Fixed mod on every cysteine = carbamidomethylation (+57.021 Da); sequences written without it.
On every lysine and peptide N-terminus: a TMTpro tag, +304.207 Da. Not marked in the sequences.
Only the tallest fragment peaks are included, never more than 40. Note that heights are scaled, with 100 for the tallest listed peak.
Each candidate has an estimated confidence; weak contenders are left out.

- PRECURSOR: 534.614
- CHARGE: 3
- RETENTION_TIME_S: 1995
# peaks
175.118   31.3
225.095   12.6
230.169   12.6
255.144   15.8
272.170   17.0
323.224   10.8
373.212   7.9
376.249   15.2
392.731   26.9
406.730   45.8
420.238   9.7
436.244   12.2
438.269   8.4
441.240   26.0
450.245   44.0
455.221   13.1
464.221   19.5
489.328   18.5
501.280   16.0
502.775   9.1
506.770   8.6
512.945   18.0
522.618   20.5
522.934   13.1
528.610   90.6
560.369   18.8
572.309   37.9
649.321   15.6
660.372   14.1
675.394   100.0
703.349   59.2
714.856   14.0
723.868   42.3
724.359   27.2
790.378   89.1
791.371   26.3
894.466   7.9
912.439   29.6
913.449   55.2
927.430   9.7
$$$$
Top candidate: ALADHSMAQTPR, high
PTMs: only the fixed ones
Molecular formula: C61[13C]7H113N19[15N]2O21S
Monoisotopic mass: 1600.8316 Da
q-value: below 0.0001
Measured neutral mass: 1600.820 Da
Residues the ladder does not order: none
Fragment assignments: y1 at 175.118; int. HS at 225.095; y2-NH3 at 255.144; y2 at 272.170; y3 at 373.212; b1 at 376.249; b5++ at 406.730; b6-H2O++ at 441.240; b6++ at 450.245; y8-H2O++ at 455.221; y8++ at 464.221; b2 at 489.328; y4 at 501.280; prec-H2O+++ at 528.610; b3 at 560.369; y5 at 572.309; b4 at 675.394; y6 at 703.349; y7 at 790.378; y8 at 927.430

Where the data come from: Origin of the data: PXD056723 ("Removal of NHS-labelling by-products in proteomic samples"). Species in the dataset: Homo sapiens and Bos taurus. Conditions of this sample: strain: Expi293; material: cell line tryptic peptides; treatment: Tris quench. The protease used was trypsin. The measurements used Orbitrap Ascend as the mass spectrometer and HCD for fragmentation.